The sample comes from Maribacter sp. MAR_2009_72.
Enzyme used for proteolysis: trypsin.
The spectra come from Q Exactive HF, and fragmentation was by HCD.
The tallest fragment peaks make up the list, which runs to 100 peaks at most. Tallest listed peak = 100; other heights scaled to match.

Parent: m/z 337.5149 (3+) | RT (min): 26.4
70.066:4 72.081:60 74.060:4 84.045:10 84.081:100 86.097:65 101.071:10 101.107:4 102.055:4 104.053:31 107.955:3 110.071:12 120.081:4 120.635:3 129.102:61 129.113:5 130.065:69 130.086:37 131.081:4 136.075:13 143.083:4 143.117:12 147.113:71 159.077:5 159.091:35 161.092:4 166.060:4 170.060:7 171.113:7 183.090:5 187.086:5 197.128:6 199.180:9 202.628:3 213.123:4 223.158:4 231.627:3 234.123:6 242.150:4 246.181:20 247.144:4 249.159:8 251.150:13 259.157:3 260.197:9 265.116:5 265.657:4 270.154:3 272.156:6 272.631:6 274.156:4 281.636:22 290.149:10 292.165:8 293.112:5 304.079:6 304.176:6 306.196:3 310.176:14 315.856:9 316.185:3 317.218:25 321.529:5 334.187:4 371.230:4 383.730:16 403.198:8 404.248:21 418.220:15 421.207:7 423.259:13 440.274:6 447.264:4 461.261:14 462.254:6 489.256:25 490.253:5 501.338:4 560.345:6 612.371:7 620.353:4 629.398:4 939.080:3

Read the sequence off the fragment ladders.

Converting the precursor at m/z 337.5149 (3+) to neutral mass gives 1009.523 Da.

y series, C-terminal end first, starting from the mass of water plus a proton (19.018):
y1 147.113: +128.095 = K
y2 246.181: +99.068 = V
y3 317.218: +71.037 = A
y4 404.248: +87.030 = S
Last y -> MH+ (whole peptide): 606.28 = a gap that this step does not resolve

b series, N-terminal residue first, counted from a proton (1.007):
b2 292.165: +291.158 = possibly K + Y
b3 421.207: +129.042 = E

Given the precursor mass, the b ion at 421.207 and the y ion at 404.248 break bonds that are 186.08 apart: W

What the steps support is <291.158>EWSAVK; they leave the rest open.

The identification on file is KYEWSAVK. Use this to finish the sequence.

291.158 Da is KY, whose residues add up to 291.158.
Its calculated mass is 1009.523 Da, and the precursor gives 1009.523.

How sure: very high
Peak assignments: 72.08 = immonium V; 74.06 = y1(2+); 84.05 = immonium E-H2O; 84.08 = immonium K-NH3; 101.11 = a1; 102.06 = immonium E; 129.10 = y1-H2O; 130.09 = y1-NH3; 136.08 = immonium Y; 147.11 = y1; 159.09 = immonium W; 202.63 = y4(2+); 246.18 = y2; 274.16 = b2-H2O; 292.17 = b2; 317.22 = y3; 403.20 = b3-H2O; 404.25 = y4; 421.21 = b3